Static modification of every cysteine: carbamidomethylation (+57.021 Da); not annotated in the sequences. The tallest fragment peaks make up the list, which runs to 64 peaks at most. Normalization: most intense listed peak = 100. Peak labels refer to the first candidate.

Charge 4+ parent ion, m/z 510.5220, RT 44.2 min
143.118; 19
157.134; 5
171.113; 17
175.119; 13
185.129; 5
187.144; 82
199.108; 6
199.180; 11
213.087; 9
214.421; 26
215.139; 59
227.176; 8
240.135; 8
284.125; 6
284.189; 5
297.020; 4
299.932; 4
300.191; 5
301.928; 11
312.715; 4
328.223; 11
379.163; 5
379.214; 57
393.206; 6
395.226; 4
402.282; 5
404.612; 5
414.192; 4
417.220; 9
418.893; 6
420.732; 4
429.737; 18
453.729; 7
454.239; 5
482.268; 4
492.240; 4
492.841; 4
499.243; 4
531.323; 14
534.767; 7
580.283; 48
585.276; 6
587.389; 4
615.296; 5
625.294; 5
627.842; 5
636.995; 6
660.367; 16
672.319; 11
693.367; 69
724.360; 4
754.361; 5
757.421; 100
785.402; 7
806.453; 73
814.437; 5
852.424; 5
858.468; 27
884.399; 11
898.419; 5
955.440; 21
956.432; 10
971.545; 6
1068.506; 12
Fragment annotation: 175.12 is y1 +R; 402.28 is y3 +VK; 531.32 is y4 +E; 660.37 is y5 +E; 757.42 is y6 +P; 379.21 is y6++; 858.47 is y7 +T; 429.74 is y7++; 971.55 is y8 +L; 627.84 is y11++ +PDA; 418.89 is y11+++; 171.11 is b2 +LG; 785.40 is b7; 393.21 is b7++; 499.24 is b9++ +PD; 1068.51 is b10 +A; 534.77 is b10++; 420.73 is y7-H2O++; 395.23 is b4-H2O; 143.12 is a2; 284.13 is internal PDA
Peptide call: LGIEKEDPDALTPEEVKR
Chance of being right: 99%
Alternatives: none in contention
PTMs: none
Elemental formula: C88H147N23O32
Calculated monoisotopic mass: 2038.0582 Da
Error: +0.3 ppm
Matched intensity: 37%
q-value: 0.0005
Protein: RNA polymerase C1-tetrahydrofolate synthase (MIS1, A6ZL30)
Location: 529-546
Protein's organism: Saccharomyces cerevisiae

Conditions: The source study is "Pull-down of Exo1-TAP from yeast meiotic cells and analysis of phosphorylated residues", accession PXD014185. Organism: Saccharomyces cerevisiae. Conditions of this sample: strain: VBD2070; material: meiotic cells; genotype: ndt80 deletion, Exo1-TAP, inducible CDC5; treatment: CDC5 induction; time: 8 h 15 min in meiosis (1 h 15 min after CDC5 induction); medium: sporulation medium; extract: Exo1-TAP pull-down, excised gel band. Proteolysis: trypsin. The measurements used Q Exactive HF-X as the mass spectrometer and HCD for fragmentation.